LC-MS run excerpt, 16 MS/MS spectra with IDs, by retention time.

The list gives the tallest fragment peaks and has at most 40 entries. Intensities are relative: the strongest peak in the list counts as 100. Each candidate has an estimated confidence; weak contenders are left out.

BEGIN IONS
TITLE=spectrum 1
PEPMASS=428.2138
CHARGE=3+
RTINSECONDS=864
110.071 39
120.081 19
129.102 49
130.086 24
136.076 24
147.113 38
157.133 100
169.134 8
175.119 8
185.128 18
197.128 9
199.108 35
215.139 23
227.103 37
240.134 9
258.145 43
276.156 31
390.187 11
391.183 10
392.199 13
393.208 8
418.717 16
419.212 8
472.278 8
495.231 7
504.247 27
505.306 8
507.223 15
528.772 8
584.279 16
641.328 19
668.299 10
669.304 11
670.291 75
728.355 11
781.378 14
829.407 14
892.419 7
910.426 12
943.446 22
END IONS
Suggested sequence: PEINTSHLDEK
Confidence in the match: almost certain
Other candidates: none
Marked peaks: 147.113 [y1], 276.156 [y2], 391.183 [y3], 641.328 [y5], 728.355 [y6], 829.407 [y7], 943.446 [y8], 528.772 [y9^2], 227.103 [b2], 390.187 [b7^2], 504.247 [b9^2], 129.102 [y1-18], 130.086 [y1-17], 258.145 [y2-18], 584.279 [y10-18^2], 495.231 [b9-18^2], 199.108 [a2], 110.071 [immonium H]

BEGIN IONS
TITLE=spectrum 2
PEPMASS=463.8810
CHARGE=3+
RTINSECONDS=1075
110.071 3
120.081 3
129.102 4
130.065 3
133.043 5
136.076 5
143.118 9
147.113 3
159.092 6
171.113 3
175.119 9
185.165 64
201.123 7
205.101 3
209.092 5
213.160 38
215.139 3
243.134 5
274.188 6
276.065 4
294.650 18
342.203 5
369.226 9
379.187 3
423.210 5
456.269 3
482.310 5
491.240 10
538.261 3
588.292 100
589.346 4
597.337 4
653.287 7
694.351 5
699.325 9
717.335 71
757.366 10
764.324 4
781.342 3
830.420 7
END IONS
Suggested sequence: RHEWQDEFSR
Confidence in the match: highly likely
Other candidates: none
Marked peaks: 175.119 [y1], 538.261 [y4], 653.287 [y5], 781.342 [y6], 423.210 [b3], 764.324 [y6-17], 110.071 [immonium H], 120.081 [immonium F], 159.092 [immonium W]

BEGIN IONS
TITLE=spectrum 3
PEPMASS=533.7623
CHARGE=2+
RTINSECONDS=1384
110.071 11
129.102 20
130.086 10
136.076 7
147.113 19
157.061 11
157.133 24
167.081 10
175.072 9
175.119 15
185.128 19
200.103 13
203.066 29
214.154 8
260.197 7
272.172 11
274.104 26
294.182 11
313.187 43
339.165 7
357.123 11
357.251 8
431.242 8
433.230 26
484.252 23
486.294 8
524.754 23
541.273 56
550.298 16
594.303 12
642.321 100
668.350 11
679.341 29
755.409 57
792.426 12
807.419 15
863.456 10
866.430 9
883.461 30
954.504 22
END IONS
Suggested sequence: QMNVYHFK
Confidence in the match: almost certain
Other candidates: none
Marked peaks: 147.113 [y1], 294.182 [y2], 431.242 [y3], 594.303 [y4], 807.419 [y6], 129.102 [y1-18], 130.086 [y1-17], 357.123 [b3-17], 524.754 [precursor-18^2], 110.071 [immonium H], 136.076 [immonium Y]

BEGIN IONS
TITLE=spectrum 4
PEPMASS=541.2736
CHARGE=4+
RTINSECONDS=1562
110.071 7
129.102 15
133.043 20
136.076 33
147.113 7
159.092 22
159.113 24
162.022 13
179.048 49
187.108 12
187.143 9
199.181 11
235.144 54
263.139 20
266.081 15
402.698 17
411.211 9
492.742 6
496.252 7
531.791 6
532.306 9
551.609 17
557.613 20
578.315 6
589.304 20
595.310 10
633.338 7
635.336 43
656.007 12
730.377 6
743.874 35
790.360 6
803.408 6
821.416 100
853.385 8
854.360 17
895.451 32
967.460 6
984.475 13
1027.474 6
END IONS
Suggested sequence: VERPDSQTNKPPHPSLLSC[Carbamidomethyl]
Confidence in the match: highly likely
Other candidates: none
Marked peaks: 179.048 [y1], 266.081 [y2], 1027.474 [b9], 743.874 [b13^2], 496.252 [b13^3], 557.613 [b15^3], 595.310 [b16^3], 110.071 [immonium H], 133.043 [immonium C(cam)]

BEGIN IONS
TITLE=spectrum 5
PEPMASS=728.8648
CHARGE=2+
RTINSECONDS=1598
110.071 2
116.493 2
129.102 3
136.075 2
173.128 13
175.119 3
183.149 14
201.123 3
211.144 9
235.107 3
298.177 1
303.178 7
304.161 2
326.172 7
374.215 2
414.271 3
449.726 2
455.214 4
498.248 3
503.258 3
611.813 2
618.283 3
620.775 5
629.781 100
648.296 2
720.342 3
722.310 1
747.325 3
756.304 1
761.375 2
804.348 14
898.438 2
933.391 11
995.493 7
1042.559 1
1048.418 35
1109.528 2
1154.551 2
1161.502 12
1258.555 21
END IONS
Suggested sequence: YAINPHLTEDQR
Confidence in the match: highly likely
Other candidates: none
Marked peaks: 175.119 [y1], 303.178 [y2], 648.296 [y5], 761.375 [y6], 898.438 [y7], 449.726 [y7^2], 995.493 [y8], 498.248 [y8^2], 1109.528 [y9], 611.813 [y10^2], 235.107 [b2], 1154.551 [b10], 720.342 [precursor-17^2], 110.071 [immonium H], 136.075 [immonium Y]
Likely co-fragmented peptide: SIPLDEGEDEAQR (2+), giving 201.123 [b2], 298.177 [b3], 374.215 [y3], 503.258 [y4], 618.283 [y5], 747.325 [y6], 804.348 [y7], 933.391 [y8], 1048.418 [y9], 1161.502 [y10], 1258.555 [y11]

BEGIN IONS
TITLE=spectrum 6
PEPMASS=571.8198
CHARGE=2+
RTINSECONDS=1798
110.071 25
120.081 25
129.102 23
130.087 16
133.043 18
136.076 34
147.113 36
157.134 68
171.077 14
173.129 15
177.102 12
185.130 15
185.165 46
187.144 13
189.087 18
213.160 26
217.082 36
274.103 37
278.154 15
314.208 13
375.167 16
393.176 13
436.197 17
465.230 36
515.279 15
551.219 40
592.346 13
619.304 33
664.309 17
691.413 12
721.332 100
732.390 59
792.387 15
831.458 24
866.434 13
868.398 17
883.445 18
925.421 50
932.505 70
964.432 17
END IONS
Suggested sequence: LSNHVFNALK
Confidence in the match: almost certain
Other candidates: none
Marked peaks: 147.113 [y1], 592.346 [y5], 691.413 [y6], 515.279 [y9^2], 883.445 [b8], 129.102 [y1-18], 130.087 [y1-17], 314.208 [y3-17], 173.129 [a2], 110.071 [immonium H], 120.081 [immonium F]
Likely co-fragmented peptide: TDGFGIDTC[Carbamidomethyl]R (2+), giving 217.082 [b2], 274.103 [b3], 436.197 [y3], 664.309 [y5], 721.332 [y6], 868.398 [y7], 925.421 [y8]

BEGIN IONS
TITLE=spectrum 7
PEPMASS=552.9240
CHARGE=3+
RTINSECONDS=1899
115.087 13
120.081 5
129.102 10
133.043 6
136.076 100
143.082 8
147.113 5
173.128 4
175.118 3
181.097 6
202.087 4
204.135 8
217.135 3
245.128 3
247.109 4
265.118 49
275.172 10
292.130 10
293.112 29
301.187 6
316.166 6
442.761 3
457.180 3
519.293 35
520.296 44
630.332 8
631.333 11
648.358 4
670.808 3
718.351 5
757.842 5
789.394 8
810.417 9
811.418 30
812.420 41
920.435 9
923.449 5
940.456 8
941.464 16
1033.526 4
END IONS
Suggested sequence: AASSC[Carbamidomethyl]FLMAC[Carbamidomethyl]EKPGK
Confidence in the match: highly likely
Other candidates: none
Marked peaks: 147.113 [y1], 204.135 [y2], 301.187 [y3], 718.351 [y6], 789.394 [y7], 920.435 [y8], 1033.526 [y9], 670.808 [y11^2], 757.842 [y13^2], 143.082 [b2], 129.102 [y1-18], 115.087 [a2], 120.081 [immonium F], 133.043 [immonium C(cam)]

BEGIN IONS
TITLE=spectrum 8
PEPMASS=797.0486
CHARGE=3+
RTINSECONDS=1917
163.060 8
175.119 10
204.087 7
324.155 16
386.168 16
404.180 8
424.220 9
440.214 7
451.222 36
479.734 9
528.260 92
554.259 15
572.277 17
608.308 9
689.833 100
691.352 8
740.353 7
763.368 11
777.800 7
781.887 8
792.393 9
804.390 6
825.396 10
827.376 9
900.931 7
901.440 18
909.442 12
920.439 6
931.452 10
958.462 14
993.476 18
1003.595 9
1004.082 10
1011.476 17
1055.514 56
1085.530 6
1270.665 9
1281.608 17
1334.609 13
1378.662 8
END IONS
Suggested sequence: SSGTAPAPASPSPPEPGPGGEAESVR
Confidence in the match: highly likely
Other candidates: none
Marked peaks: 175.119 [y1], 804.390 [y8], 901.440 [y9], 451.222 [y9^2], 958.462 [y10], 479.734 [y10^2], 1055.514 [y11], 528.260 [y11^2], 1281.608 [y13], 1378.662 [y14], 689.833 [y14^2], 781.887 [y16^2], 825.396 [y17^2], 909.442 [y19^2], 993.476 [y21^2], 404.180 [b5], 572.277 [b7], 740.353 [b9], 827.376 [b10], 1011.476 [b12], 1334.609 [b15], 900.931 [y19-17^2], 386.168 [b5-18], 554.259 [b7-18], 324.155 [int PPE], 424.220 [int PAPAS], 440.214 [int PASPS]

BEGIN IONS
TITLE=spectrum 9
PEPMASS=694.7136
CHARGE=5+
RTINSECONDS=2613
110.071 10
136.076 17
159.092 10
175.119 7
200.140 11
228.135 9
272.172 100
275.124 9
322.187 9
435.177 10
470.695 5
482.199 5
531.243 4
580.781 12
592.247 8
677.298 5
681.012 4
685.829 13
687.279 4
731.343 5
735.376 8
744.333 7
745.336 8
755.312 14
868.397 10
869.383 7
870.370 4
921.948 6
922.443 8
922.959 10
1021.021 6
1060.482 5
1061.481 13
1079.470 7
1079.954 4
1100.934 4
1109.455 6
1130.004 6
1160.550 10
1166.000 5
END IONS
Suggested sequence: HHWMYNATSYHHSYEDTGLLC[Carbamidomethyl]IHASADPR
Confidence in the match: highly likely
Other candidates: none
Marked peaks: 175.119 [y1], 272.172 [y2], 275.124 [b2], 592.247 [b4], 755.312 [b5], 435.177 [b6^2], 470.695 [b7^2], 687.279 [b16^3], 1109.455 [b18^2], 1166.000 [b19^2], 1100.934 [b18-17^2], 322.187 [int IHA], 110.071 [immonium H], 136.076 [immonium Y], 159.092 [immonium W]

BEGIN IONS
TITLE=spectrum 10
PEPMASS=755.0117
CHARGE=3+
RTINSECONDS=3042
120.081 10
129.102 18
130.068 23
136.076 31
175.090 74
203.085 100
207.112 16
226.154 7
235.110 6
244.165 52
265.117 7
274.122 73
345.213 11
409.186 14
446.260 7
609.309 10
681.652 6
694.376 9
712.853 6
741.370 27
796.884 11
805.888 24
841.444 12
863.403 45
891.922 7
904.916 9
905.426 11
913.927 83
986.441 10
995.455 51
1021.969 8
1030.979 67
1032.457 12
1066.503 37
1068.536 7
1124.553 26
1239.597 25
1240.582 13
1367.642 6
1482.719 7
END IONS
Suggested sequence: MAAYTDEGGKDGPEFTFTTPK
Confidence in the match: almost certain
Other candidates: none
Marked peaks: 244.165 [y2], 345.213 [y3], 446.260 [y4], 694.376 [y6], 841.444 [y7], 1124.553 [y10], 1239.597 [y11], 712.853 [y13^2], 741.370 [y14^2], 805.888 [y15^2], 863.403 [y16^2], 913.927 [y17^2], 995.455 [y18^2], 1030.979 [y19^2], 1066.503 [y20^2], 203.085 [b2], 274.122 [b3], 129.102 [y1-18], 226.154 [y2-18], 796.884 [y15-18^2], 904.916 [y17-18^2], 1021.969 [y19-18^2], 175.090 [a2], 207.112 [int AY-28], 235.110 [int AY], 265.117 [int YT], 120.081 [immonium F], 136.076 [immonium Y], 905.426 [y17-18^2 iso1]

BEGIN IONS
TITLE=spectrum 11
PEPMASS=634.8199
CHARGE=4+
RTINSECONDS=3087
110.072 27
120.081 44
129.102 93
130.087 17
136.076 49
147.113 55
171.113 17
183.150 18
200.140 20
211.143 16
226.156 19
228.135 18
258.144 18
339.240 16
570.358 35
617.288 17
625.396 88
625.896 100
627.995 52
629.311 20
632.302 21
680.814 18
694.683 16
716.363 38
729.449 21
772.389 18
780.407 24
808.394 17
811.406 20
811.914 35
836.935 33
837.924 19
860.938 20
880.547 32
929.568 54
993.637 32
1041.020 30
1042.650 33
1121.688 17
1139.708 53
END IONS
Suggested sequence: LGGEVSC[Carbamidomethyl]LVAGTKC[Carbamidomethyl]DKVVQDLC[Carbamidomethyl]K
Confidence in the match: highly likely
Other candidates: none
Marked peaks: 147.113 [y1], 811.406 [y14^2], 860.938 [y15^2], 1041.020 [y18^2], 808.394 [y22^3], 171.113 [b2], 228.135 [b3], 129.102 [y1-18], 130.087 [y1-17], 200.140 [a3], 811.914 [y14^2 iso1]
Likely co-fragmented peptide: KPITVVEILQK (2+), giving 226.156 [b2], 339.240 [b3], 729.449 [y6], 880.547 [b8], 929.568 [y8], 993.637 [b9], 1042.650 [y9], 1121.688 [b10], 1139.708 [y10]

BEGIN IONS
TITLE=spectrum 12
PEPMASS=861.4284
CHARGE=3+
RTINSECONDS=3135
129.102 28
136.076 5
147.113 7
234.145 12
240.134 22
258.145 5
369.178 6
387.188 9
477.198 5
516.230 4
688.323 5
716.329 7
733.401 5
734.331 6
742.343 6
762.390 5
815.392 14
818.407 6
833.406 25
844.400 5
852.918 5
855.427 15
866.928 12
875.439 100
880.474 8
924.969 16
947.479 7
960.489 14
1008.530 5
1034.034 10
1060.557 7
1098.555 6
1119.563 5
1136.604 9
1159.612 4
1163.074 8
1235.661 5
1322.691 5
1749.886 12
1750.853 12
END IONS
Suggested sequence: EKEEFAVPENSSVQQFKEEISK
Confidence in the match: almost certain
Other candidates: none
Marked peaks: 147.113 [y1], 234.145 [y2], 733.401 [y6], 880.474 [y7], 1008.530 [y8], 1136.604 [y9], 1235.661 [y10], 1322.691 [y11], 762.390 [y13^2], 1749.886 [y15], 875.439 [y15^2], 924.969 [y16^2], 960.489 [y17^2], 1034.034 [y18^2], 1098.555 [y19^2], 1163.074 [y20^2], 258.145 [b2], 387.188 [b3], 516.230 [b4], 734.331 [b6], 833.406 [b7], 129.102 [y1-18], 1119.563 [y9-17], 818.407 [y14-17^2], 866.928 [y15-17^2], 240.134 [b2-18], 369.178 [b3-18], 716.329 [b6-18], 815.392 [b7-18], 855.427 [precursor-18^3], 477.198 [int EEFA]

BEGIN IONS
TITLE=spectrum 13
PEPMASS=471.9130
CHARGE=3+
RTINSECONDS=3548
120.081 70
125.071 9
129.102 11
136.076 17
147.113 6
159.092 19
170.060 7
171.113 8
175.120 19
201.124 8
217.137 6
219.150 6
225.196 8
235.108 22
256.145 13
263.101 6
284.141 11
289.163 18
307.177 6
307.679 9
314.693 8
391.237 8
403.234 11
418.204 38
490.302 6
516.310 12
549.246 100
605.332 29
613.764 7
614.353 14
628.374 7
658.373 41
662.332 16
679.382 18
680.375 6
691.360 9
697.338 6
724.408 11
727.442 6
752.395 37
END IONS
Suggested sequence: KYVVDFLMENR
Confidence in the match: almost certain
Other candidates: none
Marked peaks: 175.120 [y1], 289.163 [y2], 418.204 [y3], 549.246 [y4], 662.332 [y5], 391.237 [b3], 490.302 [b4], 605.332 [b5], 752.395 [b6], 724.408 [a6], 235.108 [int DF-28], 263.101 [int DF], 120.081 [immonium F], 136.076 [immonium Y]

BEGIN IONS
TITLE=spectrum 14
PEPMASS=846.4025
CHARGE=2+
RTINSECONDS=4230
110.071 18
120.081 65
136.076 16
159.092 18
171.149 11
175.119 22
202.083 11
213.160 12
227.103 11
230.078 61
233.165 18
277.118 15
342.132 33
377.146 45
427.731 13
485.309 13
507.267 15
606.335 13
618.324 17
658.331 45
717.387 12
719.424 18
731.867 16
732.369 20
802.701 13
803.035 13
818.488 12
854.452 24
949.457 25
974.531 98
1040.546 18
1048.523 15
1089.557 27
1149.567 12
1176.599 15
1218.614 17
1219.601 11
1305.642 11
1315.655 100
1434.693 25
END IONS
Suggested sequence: NDFPEDPEFEVVVR
Confidence in the match: highly likely
Other candidates: none
Marked peaks: 175.119 [y1], 974.531 [y8], 1089.557 [y9], 1315.655 [y11], 658.331 [y11^2], 731.867 [y12^2], 230.078 [b2], 377.146 [b3], 202.083 [a2], 227.103 [int PE], 277.118 [int EF], 342.132 [int PED], 120.081 [immonium F], 732.369 [y12^2 iso1]

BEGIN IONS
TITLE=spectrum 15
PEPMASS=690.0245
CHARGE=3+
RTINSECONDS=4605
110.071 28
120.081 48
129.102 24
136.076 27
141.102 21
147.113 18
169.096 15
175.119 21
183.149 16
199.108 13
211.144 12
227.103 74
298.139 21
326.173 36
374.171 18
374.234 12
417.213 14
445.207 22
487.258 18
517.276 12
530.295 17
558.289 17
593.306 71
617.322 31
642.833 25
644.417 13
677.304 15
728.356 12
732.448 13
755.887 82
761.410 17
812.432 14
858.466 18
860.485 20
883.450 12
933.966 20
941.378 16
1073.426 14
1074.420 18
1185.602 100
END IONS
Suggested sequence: APEFLPEVPLGQLHDSYR
Confidence in the match: highly likely
Other candidates: none
Marked peaks: 175.119 [y1], 677.304 [y5], 1185.602 [y10], 593.306 [y10^2], 642.833 [y11^2], 755.887 [y13^2], 812.432 [y14^2], 169.096 [b2], 298.139 [b3], 445.207 [b4], 558.289 [b5], 883.450 [b8], 141.102 [a2], 417.213 [a4], 530.295 [a5], 183.149 [int LP-28], 199.108 [int PE-28], 211.144 [int LP], 227.103 [int PE], 326.173 [int PEV], 374.171 [int PEF], 110.071 [immonium H], 120.081 [immonium F], 136.076 [immonium Y]

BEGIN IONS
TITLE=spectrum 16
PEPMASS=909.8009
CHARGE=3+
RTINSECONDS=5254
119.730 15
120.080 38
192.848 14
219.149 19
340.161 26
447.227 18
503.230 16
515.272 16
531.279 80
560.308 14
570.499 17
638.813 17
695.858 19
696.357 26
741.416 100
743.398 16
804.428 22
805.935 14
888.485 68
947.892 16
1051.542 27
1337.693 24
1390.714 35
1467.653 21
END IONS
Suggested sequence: LEGFLLGYGSNVSPNQYFPLPTEGK
Confidence in the match: highly likely
Other candidates: none
Marked peaks: 531.279 [y5], 741.416 [y7], 888.485 [y8], 1051.542 [y9], 1390.714 [y12], 695.858 [y12^2], 447.227 [b4], 560.308 [b5], 1337.693 [b13], 638.813 [y11-17^2], 340.161 [int PNQ], 503.230 [int PNQY], 120.080 [immonium F], 696.357 [y12^2 iso1]

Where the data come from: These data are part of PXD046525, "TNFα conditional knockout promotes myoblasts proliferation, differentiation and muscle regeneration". Biological source: Mus musculus. The sample: material: primary myoblasts; genotype: floxed control (Tnf flox); time: 2 days differentiation; extract: cytoplasmic protein fraction. Proteolytic enzyme: trypsin. The spectra come from Orbitrap Exploris 480, and fragmentation was by HCD.